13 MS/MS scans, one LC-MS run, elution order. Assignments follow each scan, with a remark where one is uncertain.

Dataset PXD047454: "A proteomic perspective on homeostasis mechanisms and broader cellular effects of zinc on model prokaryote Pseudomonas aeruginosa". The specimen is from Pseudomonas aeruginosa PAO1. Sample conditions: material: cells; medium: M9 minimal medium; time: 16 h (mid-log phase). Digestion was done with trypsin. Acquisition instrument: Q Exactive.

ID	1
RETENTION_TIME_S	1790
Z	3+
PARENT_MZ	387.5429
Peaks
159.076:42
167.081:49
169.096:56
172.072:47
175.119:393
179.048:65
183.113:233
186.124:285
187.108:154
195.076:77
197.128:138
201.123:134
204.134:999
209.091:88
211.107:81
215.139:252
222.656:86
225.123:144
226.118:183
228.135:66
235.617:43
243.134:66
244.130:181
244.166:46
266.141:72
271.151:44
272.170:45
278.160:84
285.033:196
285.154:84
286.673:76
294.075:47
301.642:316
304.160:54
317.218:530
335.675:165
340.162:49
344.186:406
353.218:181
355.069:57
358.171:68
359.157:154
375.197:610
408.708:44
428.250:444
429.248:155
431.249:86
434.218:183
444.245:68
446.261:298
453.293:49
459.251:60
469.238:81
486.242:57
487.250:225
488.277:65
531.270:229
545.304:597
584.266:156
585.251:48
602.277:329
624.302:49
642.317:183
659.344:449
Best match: DKKDDIELGK
Conf.: high
Fragment matches: {"186.124": "y2-18", "187.108": "y2-17", "204.134": "y2", "226.118": "b2-18", "235.617": "b4-17^2+", "244.130": "b2", "301.642": "b5^2+", "317.218": "y3", "359.157": "int. KDD", "428.250": "y4-18", "446.261": "y4", "459.251": "y8^2+", "469.238": "b4-18", "487.250": "b4", "584.266": "b5-18", "585.251": "b5-17", "602.277": "b5"}

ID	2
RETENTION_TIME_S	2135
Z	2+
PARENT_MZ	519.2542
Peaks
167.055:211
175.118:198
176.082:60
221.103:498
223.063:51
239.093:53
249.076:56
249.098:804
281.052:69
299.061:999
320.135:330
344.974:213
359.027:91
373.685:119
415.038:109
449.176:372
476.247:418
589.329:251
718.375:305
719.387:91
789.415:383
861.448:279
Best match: (pyro)-QHAEITAER
Conf.: high
Fragment matches: {"175.118": "y1", "221.103": "a2", "249.098": "b2", "320.135": "b3", "449.176": "b4", "476.247": "y4", "589.329": "y5", "718.375": "y6", "789.415": "y7"}

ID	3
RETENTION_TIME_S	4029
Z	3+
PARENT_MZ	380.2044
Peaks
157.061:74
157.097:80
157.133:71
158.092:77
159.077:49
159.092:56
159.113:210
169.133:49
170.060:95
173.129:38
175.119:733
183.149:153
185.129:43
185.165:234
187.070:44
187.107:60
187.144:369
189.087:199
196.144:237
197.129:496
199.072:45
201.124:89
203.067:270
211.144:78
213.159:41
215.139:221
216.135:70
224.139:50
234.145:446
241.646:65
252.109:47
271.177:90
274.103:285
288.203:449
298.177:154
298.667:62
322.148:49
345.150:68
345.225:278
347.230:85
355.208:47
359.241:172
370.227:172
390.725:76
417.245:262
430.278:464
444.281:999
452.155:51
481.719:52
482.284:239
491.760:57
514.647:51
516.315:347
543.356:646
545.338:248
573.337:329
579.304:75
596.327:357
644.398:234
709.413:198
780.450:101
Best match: GVSDALNHGLR
Conf.: high
Fragment matches: {"157.097": "b2", "158.092": "y1-17", "175.119": "y1", "216.135": "a3", "241.646": "y4^2+", "271.177": "y2-17", "274.103": "int. SDA", "288.203": "y2", "298.667": "y5^2+", "345.225": "y3", "355.208": "y6^2+", "390.725": "y7^2+", "482.284": "y4", "491.760": "y9^2+", "579.304": "y5-17", "596.327": "y5", "709.413": "y6", "780.450": "y7"}

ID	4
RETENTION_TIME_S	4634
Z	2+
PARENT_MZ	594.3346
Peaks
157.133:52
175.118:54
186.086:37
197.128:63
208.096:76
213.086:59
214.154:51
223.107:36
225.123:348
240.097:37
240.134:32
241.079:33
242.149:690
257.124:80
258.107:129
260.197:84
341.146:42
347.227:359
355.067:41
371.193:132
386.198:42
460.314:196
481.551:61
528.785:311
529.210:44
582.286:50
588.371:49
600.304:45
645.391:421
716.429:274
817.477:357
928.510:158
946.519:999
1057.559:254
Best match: LQETAGQLSLK
Conf.: high
Fragment matches: {"186.086": "int. GQ", "214.154": "a2", "225.123": "b2-17", "240.097": "int. QE-18", "242.149": "b2", "257.124": "int. AGQ", "258.107": "int. QE", "260.197": "y2", "347.227": "y3", "371.193": "b3", "460.314": "y4", "528.785": "y10-18^2+", "582.286": "b6-18", "588.371": "y5", "600.304": "b6", "645.391": "y6", "716.429": "y7", "817.477": "y8", "928.510": "y9-18", "946.519": "y9", "1057.559": "y10-17"}

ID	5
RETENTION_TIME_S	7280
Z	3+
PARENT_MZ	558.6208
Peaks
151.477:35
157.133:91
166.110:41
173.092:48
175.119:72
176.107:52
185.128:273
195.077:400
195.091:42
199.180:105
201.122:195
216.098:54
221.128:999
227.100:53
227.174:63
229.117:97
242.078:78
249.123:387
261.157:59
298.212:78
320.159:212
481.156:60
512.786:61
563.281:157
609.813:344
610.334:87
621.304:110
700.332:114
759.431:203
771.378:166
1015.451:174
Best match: TFALLIDEAHSSQGGK
Conf.: high
Fragment matches: {"157.133": "int. AL-28", "185.128": "int. AL", "199.180": "int. LL-28", "201.122": "int. ID-28", "216.098": "int. SQ", "221.128": "a2", "227.174": "int. LL", "229.117": "int. ID", "249.123": "b2", "261.157": "y3", "298.212": "int. ALL", "320.159": "b3", "563.281": "y6", "621.304": "y12^2+", "700.332": "y7", "771.378": "y8", "1015.451": "y10"}

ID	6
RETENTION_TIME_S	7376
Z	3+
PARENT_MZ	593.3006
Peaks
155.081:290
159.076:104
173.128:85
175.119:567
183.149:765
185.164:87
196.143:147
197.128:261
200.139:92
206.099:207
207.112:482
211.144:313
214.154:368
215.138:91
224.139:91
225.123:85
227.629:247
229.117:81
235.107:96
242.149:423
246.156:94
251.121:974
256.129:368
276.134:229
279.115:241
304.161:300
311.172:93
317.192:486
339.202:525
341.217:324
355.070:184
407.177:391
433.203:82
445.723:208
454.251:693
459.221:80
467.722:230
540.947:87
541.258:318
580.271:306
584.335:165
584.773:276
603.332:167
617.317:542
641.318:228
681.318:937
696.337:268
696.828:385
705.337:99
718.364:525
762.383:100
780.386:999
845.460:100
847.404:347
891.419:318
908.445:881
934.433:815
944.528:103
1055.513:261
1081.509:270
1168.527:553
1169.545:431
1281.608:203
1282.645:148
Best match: TGPLQLSFSETYHAAR
Conf.: high
Fragment matches: {"159.076": "b2", "175.119": "y1", "227.629": "y4^2+", "246.156": "y2", "256.129": "b3", "317.192": "y3", "339.202": "int. PLQ", "454.251": "y4", "467.722": "y8^2+", "541.258": "y9^2+", "584.773": "y10^2+", "617.317": "y5", "641.318": "y11^2+", "696.337": "y12-18^2+", "696.828": "y12-17^2+", "705.337": "y12^2+", "718.364": "y6", "847.404": "y7", "934.433": "y8", "1081.509": "y9", "1168.527": "y10", "1281.608": "y11"}
Probable co-eluting peptide: MFQVTFEER (2+, m/z 593.78): b2 279.115, y2 304.161, b3 407.177, y3 433.203, y4 580.271, y5 681.318, y6 780.386, y7 908.445, y8 1055.513

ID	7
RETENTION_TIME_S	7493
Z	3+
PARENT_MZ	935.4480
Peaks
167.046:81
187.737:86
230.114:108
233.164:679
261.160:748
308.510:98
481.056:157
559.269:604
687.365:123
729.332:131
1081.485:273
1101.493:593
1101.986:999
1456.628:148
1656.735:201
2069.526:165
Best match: IFITQPGTQYAETC(cam)IAYC(cam)KPGEEK
Conf.: low
Fragment matches: {"230.114": "int. TQ", "233.164": "a2", "261.160": "b2", "559.269": "y5", "687.365": "y6", "1081.485": "y9", "1101.493": "y19^2+", "1101.986": "y19^2+ iso1"}

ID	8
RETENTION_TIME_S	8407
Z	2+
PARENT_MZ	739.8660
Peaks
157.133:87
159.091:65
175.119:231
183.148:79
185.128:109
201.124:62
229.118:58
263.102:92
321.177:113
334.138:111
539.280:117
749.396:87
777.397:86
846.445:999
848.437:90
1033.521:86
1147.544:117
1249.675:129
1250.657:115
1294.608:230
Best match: LAFDADPQAFVER
Conf.: fairly high
Fragment matches: {"157.133": "a2", "175.119": "y1", "185.128": "b2", "201.124": "int. VE-28", "229.118": "int. VE", "263.102": "int. FD", "334.138": "int. AFD", "749.396": "y6", "846.445": "y7", "1147.544": "y10", "1294.608": "y11"}

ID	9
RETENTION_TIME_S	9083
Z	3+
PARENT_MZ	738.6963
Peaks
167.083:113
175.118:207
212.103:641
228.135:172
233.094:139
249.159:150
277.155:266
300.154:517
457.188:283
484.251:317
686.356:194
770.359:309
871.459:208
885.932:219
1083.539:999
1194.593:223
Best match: ADLYLVPNMNPDGAFHGNLR
Conf.: fairly high
Fragment matches: {"175.118": "y1", "212.103": "int. PN", "228.135": "int. NL", "249.159": "int. LY-28", "277.155": "int. LY", "300.154": "b3", "457.188": "int. PNMN", "770.359": "y14^2+", "871.459": "y8", "1083.539": "y10"}

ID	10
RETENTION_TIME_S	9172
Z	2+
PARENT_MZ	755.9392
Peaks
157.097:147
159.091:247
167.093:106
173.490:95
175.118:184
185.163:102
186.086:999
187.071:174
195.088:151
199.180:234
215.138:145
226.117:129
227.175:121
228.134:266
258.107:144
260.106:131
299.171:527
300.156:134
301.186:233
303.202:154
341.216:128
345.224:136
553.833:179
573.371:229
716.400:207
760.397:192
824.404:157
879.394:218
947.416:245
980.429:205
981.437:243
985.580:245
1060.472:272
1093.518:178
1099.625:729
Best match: ANLLNNANIATIIR
Conf.: fairly high
Fragment matches: {"175.118": "y1", "186.086": "b2", "299.171": "b3", "341.216": "int. NLL", "573.371": "y5", "985.580": "y9", "1099.625": "y10"}

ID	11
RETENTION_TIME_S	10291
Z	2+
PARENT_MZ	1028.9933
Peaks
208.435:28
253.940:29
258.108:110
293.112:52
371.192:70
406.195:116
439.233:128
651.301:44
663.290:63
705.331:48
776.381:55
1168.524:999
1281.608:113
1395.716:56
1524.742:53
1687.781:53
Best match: AADLYELIPEYQPDTYR
Conf.: fairly high
Fragment matches: {"258.108": "b3", "293.112": "int. YE", "371.192": "b4", "406.195": "int. LYE", "439.233": "y3", "776.381": "b7", "1168.524": "y9", "1281.608": "y10"}

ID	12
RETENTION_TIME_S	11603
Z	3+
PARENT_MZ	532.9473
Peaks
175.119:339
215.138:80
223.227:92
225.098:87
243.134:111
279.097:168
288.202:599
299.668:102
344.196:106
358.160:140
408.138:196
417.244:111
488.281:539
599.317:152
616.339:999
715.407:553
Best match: YDELFTLVQAELR
Conf.: high
Fragment matches: {"175.119": "y1", "215.138": "int. TL", "243.134": "int. EL", "279.097": "b2", "288.202": "y2", "299.668": "y5-18^2+", "358.160": "int. DEL", "408.138": "b3", "417.244": "y3", "488.281": "y4", "599.317": "y5-17", "616.339": "y5", "715.407": "y6"}

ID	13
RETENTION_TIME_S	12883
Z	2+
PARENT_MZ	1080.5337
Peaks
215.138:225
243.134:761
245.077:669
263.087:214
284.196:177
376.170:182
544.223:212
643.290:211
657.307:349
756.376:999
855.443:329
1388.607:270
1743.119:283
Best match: VDGEELLVMGESEILAVLED
Conf.: fairly high
Fragment matches: {"215.138": "int. EL-28", "243.134": "int. EL", "245.077": "y2-18", "263.087": "y2", "284.196": "int. LAV", "376.170": "y3", "643.290": "b6", "756.376": "b7", "855.443": "b8"}